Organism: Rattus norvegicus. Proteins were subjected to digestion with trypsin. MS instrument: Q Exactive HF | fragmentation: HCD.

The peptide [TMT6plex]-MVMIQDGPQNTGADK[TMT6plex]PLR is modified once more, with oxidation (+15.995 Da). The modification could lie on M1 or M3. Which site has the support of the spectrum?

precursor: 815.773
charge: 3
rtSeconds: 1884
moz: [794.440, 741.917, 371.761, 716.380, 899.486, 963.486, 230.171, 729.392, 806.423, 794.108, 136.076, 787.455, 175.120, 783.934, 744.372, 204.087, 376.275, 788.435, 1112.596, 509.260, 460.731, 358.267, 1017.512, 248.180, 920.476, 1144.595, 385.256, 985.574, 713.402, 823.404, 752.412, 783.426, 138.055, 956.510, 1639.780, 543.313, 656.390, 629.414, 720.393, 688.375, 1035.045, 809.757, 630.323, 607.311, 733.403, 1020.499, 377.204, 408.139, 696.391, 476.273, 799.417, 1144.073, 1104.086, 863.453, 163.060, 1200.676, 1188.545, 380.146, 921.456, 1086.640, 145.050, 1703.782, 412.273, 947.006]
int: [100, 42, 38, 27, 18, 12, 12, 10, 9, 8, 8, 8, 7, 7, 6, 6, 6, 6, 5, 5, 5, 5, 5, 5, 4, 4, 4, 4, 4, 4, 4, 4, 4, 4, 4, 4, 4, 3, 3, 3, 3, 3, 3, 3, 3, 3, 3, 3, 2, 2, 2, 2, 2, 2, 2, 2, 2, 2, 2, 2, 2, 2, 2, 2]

With the modification on M1 there is a fit to b1 at 377.204, b2 at 476.273 and y17++ at 1035.045; with it on M3 there is not. Site = M1; peptide = [TMT6plex]-M[Oxidation]VMIQDGPQNTGADK[TMT6plex]PLR.

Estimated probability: 0.99
Assigned peaks: 175.120 (y1), 230.171 (whole tag), 371.761 (y4++), 377.204 (b1), 385.256 (y3), 412.273 (b2-CH4SO), 476.273 (b2), 543.313 (b3-CH4SO), 607.311 (b3), 713.402 (y11++), 720.393 (b4), 733.403 (y12-NH3++), 741.917 (y12++), 794.440 (precursor-CH4SO+++), 799.417 (y13++), 809.757 (precursor-H2O+++), 863.453 (y14++), 899.486 (b6-CH4SO), 963.486 (b6), 1020.499 (b7), 1035.045 (y17++), 1086.640 (y8), 1200.676 (y9), 1639.780 (b14-CH4SO), 1703.782 (b14)